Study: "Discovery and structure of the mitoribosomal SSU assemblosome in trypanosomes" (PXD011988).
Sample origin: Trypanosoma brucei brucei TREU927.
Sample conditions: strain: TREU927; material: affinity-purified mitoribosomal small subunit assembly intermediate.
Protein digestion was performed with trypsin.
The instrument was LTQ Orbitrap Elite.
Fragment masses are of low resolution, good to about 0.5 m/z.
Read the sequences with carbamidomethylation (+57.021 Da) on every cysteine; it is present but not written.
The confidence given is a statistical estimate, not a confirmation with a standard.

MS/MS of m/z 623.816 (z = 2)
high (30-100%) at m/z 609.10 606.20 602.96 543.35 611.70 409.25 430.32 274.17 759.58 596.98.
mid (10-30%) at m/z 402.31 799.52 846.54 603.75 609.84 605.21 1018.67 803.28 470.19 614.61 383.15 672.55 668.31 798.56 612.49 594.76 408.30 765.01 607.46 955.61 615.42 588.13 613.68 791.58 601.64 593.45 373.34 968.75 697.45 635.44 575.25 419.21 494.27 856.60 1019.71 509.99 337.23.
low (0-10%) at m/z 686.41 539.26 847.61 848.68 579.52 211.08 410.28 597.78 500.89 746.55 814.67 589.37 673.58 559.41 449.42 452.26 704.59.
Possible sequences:
* EVGDSSELGVVR [confident]
Modifications: none; Elemental formula: C51H87N15O21; Calculated mass: 1245.6201 Da; Backbone bonds with an ion: 9 of 11; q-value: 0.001; Measured neutral mass: 1245.617 Da; Stretches of unproven order: G3-D4, V11-R12
Matched peaks: 543.35 y(5), 430.32 y(4), 274.17 y(2), 759.58 y(7), 846.54 y(8), 1018.67 y(10), 470.19 b(5)-H2O, 383.15 b(4)-H2O, 672.55 y(6), 373.34 y(3), 575.25 b(6), 1019.71 y(10) iso1, 509.99 y(10) 2+, 686.41 b(7)-H2O, 847.61 y(8) iso1, 211.08 b(2)-H2O, 673.58 y(6) iso1, 559.41 y(11) 2+, 704.59 b(7)